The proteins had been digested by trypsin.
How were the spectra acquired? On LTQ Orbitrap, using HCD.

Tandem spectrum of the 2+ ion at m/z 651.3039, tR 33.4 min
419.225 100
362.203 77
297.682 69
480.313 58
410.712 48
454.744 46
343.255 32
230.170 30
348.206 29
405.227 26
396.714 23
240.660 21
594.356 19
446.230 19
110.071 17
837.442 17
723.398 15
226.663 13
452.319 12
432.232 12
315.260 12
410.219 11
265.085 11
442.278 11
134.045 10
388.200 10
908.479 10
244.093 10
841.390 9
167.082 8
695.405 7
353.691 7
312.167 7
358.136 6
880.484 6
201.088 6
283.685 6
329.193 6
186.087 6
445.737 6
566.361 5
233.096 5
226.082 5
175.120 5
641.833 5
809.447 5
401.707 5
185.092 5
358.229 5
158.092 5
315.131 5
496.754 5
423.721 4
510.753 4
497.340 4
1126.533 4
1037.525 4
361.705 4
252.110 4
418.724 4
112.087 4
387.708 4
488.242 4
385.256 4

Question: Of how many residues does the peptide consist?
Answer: The peptide is 9 residues long.

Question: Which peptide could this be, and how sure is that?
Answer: [TMT6plex]-LHNENAEMD
ID confidence: 99%

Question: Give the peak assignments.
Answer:
- y1 +D, 134.045
- y2 +M, 265.085
- b1 +[TMT6plex]-L, 343.255
- b2 +H, 480.313
- b3 +N, 594.356
- b4 +E, 723.398
- b4++, 362.203
- b5 +N, 837.442
- b5++, 419.225
- b6 +A, 908.479
- b6++, 454.744
- b7 +E, 1037.525
- b4-NH3++, 353.691
- b5-H2O++, 410.219
- b5-NH3++, 410.712
- b6-H2O++, 445.737
- b6-NH3++, 446.230
- b7-NH3++, 510.753
- a1, 315.260
- a2, 452.319
- a3, 566.361
- a4, 695.405
- a5, 809.447
- a6, 880.484
- internal NA-CO, 158.092
- internal NA, 186.087
- internal AE, 201.088
- internal NE-H2O, 226.082
- internal NE, 244.093
- internal HN, 252.110
- internal ENA, 315.131
- internal NEN, 358.136
- imm. H, 110.071
- intact tag, 230.170

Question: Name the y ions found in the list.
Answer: y1 and y2.

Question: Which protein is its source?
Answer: Ubiquitin-conjugating enzyme E2 Z (UBE2Z, Q9H832), residues 328 to 336.